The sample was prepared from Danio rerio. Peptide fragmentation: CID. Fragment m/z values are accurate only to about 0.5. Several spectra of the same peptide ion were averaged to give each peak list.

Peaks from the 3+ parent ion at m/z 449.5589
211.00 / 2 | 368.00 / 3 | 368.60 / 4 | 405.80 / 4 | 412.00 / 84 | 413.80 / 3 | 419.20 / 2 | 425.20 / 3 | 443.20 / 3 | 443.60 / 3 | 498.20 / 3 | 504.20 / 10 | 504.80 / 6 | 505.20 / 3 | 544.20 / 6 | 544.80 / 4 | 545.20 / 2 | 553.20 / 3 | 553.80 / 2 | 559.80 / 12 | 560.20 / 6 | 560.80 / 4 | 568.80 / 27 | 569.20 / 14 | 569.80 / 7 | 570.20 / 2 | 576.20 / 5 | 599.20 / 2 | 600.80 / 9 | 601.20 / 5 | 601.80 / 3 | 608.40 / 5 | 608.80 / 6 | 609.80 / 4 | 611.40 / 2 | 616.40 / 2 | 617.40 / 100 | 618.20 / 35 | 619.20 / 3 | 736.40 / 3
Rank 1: IPESAIC(cam)GEKDK
Probability: 99%
Backbone bonds with an ion: 7 of 11
Marked peaks:
m/z 211.00: b2
m/z 412.00: y11+++
m/z 425.20: y7++
m/z 498.20: b5
m/z 504.20: y9++
m/z 559.80: y10-H2O++
m/z 568.80: y10++
m/z 576.20: y5
m/z 600.80: b11++
m/z 611.40: b6
m/z 617.40: y11++
m/z 736.40: y6